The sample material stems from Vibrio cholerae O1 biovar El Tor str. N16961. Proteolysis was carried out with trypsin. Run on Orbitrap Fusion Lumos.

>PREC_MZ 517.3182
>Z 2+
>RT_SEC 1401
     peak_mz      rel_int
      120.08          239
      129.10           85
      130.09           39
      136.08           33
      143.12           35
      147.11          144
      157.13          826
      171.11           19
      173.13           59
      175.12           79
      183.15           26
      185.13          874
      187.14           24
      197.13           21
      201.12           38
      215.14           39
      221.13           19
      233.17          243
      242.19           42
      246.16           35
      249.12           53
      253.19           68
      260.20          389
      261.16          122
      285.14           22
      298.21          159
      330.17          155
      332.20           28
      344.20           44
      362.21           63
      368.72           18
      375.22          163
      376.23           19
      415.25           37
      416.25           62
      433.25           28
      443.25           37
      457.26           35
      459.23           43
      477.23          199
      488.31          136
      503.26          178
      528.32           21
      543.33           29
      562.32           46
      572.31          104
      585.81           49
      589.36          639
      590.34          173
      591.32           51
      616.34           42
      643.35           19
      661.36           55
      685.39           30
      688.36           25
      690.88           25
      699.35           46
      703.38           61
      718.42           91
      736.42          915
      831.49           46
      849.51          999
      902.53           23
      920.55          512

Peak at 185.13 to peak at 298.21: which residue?
The residue mass of leucine or isoleucine (L/I) is 113.08, which matches the gap of 113.08.

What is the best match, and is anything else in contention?
LALFTLDIK [99%]

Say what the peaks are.
120.08,F immonium
129.10,y1-H2O
130.09,y1-NH3
147.11,y1
157.13,a2
185.13,b2
187.14,int TL-CO
197.13,int TL-H2O
215.14,int TL
221.13,int FT-CO
233.17,int LF-CO
242.19,y2-H2O
249.12,int FT
260.20,y2
261.16,int LF
298.21,b3
330.17,int TLD
332.20,int ALF
344.20,int LFT-H2O
362.21,int LFT
368.72,y6²⁺
375.22,y3
416.25,y7-H2O²⁺
433.25,int ALFT
443.25,int TLDI
477.23,int FTLD
488.31,y4
528.32,b5-H2O
589.36,y5
718.42,y6-H2O
736.42,y6
831.49,y7-H2O
849.51,y7
902.53,y8-H2O
920.55,y8
Likely interfering peptide: FHATELFSLGAEAR [z=3] - y1 175.12, y2 246.16, b2 285.14, y5 503.26, y6 616.34, b6 699.35, y7 703.38